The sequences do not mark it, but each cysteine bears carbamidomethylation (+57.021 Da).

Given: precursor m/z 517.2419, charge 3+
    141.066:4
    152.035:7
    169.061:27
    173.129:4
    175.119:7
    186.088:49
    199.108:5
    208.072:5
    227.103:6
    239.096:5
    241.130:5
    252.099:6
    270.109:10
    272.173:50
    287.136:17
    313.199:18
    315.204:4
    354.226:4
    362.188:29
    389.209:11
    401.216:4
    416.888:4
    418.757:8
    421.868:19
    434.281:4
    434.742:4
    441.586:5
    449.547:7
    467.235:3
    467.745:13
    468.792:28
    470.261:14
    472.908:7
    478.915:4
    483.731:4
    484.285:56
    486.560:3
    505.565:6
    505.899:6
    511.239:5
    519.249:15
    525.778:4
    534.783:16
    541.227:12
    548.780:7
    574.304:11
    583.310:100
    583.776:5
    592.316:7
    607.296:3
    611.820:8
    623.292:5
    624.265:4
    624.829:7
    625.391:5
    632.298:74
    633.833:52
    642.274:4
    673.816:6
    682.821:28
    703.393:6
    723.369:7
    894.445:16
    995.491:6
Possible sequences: {"GQTPEAGADKRS[Phospho]PR": 0.99}
Chemical formula: C59H101N22O25P; Calculated monoisotopic mass: 1548.7046 Da; Mass error: -0.5 ppm; Intensity explained: 66%; Bond coverage: 8 of 13; Precursor neutral mass: 1548.704 Da
Peak labels:
    141.066:4 ?
    152.035:7 ?
    169.061:27 b2-NH3
    173.129:4 ?
    175.119:7 y1
    186.088:49 b2
    199.108:5 int. TP
    208.072:5 ?
    227.103:6 int. PE
    239.096:5 ?
    241.130:5 ?
    252.099:6 ?
    270.109:10 b3-NH3
    272.173:50 y2
    287.136:17 b3
    313.199:18 y5-H3PO4^2
    315.204:4 ?
    354.226:4 ?
    362.188:29 y5^2
    389.209:11 ?
    401.216:4 ?
    416.888:4 ?
    418.757:8 ?
    421.868:19 y11^3
    434.281:4 ?
    434.742:4 y8-H3PO4^2
    441.586:5 ?
    449.547:7 ?
    467.235:3 ?
    467.745:13 ?
    468.792:28 ?
    470.261:14 y9-H3PO4^2
    472.908:7 ?
    478.915:4 ?
    483.731:4 y8^2
    484.285:56 ?
    486.560:3 ?
    505.565:6 ?
    505.899:6 ?
    511.239:5 prec-H2O^3
    519.249:15 y9^2
    525.778:4 ?
    534.783:16 y10-H3PO4^2
    541.227:12 int. PEAGAD
    548.780:7 ?
    574.304:11 ?
    583.310:100 y11-H3PO4^2
    583.776:5 y10^2
    592.316:7 ?
    607.296:3 ?
    611.820:8 ?
    623.292:5 ?
    624.265:4 b7-NH3
    624.829:7 ?
    625.391:5 y5-H3PO4
    632.298:74 y11^2
    633.833:52 y12-H3PO4^2
    642.274:4 ?
    673.816:6 y12-H2O^2
    682.821:28 y12^2
    703.393:6 ?
    723.369:7 y5
    894.445:16 ?
    995.491:6 ?

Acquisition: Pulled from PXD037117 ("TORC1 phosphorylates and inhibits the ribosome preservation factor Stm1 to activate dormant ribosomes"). Organisms in this study: Saccharomyces cerevisiae and Homo sapiens. Experimental condition: extract: phosphopeptides (Fe(III)-IMAC enrichment). Acquired on Orbitrap Fusion Lumos.